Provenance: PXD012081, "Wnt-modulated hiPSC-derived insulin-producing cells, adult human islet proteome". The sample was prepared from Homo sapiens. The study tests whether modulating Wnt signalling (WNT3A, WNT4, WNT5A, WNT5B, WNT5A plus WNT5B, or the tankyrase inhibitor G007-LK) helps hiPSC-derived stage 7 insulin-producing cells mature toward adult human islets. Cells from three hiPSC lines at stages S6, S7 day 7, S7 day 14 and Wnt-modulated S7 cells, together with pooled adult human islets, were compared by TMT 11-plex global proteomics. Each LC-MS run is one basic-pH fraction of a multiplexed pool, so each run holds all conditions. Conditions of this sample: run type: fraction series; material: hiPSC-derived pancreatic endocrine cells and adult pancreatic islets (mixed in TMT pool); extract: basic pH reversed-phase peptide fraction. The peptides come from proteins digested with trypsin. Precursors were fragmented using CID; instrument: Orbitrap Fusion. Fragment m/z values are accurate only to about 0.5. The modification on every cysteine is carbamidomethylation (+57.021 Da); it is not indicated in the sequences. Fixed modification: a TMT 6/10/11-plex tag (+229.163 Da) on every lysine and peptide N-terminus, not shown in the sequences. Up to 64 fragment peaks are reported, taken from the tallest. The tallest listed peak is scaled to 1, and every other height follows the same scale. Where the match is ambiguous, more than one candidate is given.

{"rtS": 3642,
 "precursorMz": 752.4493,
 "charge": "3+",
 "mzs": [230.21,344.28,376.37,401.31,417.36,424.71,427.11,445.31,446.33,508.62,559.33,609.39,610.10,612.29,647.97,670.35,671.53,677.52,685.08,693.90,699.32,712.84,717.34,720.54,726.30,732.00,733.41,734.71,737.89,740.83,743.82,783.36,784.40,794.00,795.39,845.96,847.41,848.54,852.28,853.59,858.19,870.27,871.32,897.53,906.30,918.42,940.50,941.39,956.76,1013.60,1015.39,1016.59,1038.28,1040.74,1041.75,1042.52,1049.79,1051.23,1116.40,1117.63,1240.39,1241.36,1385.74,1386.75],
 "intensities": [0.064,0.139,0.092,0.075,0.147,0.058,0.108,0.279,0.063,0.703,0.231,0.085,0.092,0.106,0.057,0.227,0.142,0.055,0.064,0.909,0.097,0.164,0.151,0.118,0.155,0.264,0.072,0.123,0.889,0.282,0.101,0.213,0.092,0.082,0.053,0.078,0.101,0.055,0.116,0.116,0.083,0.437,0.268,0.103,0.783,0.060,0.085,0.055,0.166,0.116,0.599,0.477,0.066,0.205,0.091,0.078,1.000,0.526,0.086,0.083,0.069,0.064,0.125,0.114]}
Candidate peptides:
1. NTPQLSPATTPANKK (99%)
Mods: only the fixed ones | Elemental formula: C91[13C]12H174N23[15N]3O29 | Intensity explained: 48% | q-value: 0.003 | Protein: GTPase-activating protein and VPS9 domain-containing protein 1 (GAPVD1, Q14C86) | Location: 461-475 | Taxon: Homo sapiens | Cleavage: one end was not made by the enzyme | Stretches of unproven order: P3-Q4, P7-A8
Peak labels: {"693.90": "y(9) 2+", "906.30": "y(13) 2+", "508.62": "y(5) 2+", "1015.39": "y(5)", "870.27": "b(6)", "445.31": "b(2)", "871.32": "b(6) isotope", "670.35": "b(4)", "783.36": "b(5)", "956.76": "y(14) 2+", "344.28": "b(1)", "1385.74": "y(9)", "852.28": "b(6)-H2O", "1386.75": "y(9) isotope", "427.11": "b(2)-H2O", "847.41": "y(3)", "376.37": "y(1)", "784.40": "b(5) isotope", "1116.40": "y(6)", "609.39": "y(7) 2+", "940.50": "b(14) 2+", "733.41": "y(2)", "1240.39": "b(10)", "1038.28": "b(8)", "1241.36": "b(10) isotope", "446.33": "b(2) isotope", "918.42": "y(4)", "848.54": "y(3) isotope"}